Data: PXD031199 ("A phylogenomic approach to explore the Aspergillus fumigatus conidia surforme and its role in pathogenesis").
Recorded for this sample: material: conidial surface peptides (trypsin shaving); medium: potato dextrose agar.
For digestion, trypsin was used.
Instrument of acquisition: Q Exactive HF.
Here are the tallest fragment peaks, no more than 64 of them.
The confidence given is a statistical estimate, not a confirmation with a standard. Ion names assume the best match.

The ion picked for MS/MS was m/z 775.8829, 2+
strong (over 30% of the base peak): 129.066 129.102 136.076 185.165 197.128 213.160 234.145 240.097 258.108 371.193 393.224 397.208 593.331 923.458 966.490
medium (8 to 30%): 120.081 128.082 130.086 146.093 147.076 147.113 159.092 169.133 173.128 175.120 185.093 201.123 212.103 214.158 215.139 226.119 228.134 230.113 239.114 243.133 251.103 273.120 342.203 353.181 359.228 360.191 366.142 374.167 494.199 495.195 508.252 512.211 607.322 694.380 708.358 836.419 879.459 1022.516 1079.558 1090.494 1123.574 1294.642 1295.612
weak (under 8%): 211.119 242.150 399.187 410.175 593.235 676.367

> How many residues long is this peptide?
14 residues in total.

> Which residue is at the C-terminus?
Arginine (R)

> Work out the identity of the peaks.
{"imm(F)": 120.081, "y1": 175.120, "b2-H2O": 239.114, "b2-NH3": 240.097, "GNT internal": 273.120, "y3": 393.224, "b4-H2O": 410.175, "y4": 508.252, "b5-NH3": 512.211, "y5": 607.322, "y6": 708.358, "y7": 836.419, "y8": 923.458, "y9": 1022.516, "y10": 1123.574, "y12": 1294.642}

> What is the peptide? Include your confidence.
QQGNTVSQTVDAFR
Assignment confidence: very strong

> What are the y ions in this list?
y1, y3, y4, y5, y6, y7, y8, y9, y10 and y12.

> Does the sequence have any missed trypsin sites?
No site was missed.

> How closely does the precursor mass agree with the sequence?
Calc. m/z 775.8815, error +1.8 ppm.